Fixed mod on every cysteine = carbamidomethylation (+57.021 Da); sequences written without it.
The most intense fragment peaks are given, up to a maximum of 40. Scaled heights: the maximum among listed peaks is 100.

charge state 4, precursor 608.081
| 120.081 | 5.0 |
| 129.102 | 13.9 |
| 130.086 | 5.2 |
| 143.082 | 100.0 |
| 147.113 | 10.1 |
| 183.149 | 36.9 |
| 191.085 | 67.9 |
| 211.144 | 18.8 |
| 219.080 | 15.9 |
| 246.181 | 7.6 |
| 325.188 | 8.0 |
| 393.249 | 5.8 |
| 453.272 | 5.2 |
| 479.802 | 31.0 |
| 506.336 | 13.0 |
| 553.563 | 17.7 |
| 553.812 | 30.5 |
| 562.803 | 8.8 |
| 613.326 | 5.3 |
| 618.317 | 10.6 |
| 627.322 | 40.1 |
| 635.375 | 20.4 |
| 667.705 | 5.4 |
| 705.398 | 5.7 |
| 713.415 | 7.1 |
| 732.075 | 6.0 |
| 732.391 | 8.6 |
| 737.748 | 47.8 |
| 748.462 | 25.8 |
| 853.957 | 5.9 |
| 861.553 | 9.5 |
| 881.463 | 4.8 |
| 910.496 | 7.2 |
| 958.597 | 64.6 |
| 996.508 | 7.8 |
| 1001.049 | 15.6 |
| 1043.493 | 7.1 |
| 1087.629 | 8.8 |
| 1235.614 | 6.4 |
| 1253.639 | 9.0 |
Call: SMPLNGLKEEDKEPLIELFVK - very strong
Formula: C110H181N25O34S
Bonds covered: 12 of 20
From protein: Chloride intracellular channel protein 4 (CLIC4, Q9Y696)
Location: 4-24
Taxon: Homo sapiens
Annotation: y1 = 147.113, y2 = 246.181, y3 = 393.249, y4 = 506.336, y5 = 635.375, y6 = 748.462, y7 = 861.553, y8 = 958.597, y8++ = 479.802, y9 = 1087.629, y17++ = 1001.049, y17+++ = 667.705, y18+++ = 705.398, y19+++ = 737.748, y19++++ = 553.563, b2 = 219.080, y1-H2O = 129.102, y1-NH3 = 130.086, a2 = 191.085, int(PL-CO) = 183.149, int(PL) = 211.144, int(PLN) = 325.188, int(EPLI) = 453.272, immonium F = 120.081, y19++++ isotope = 553.812

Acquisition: Sample from Homo sapiens. Precursor fragmentation: HCD.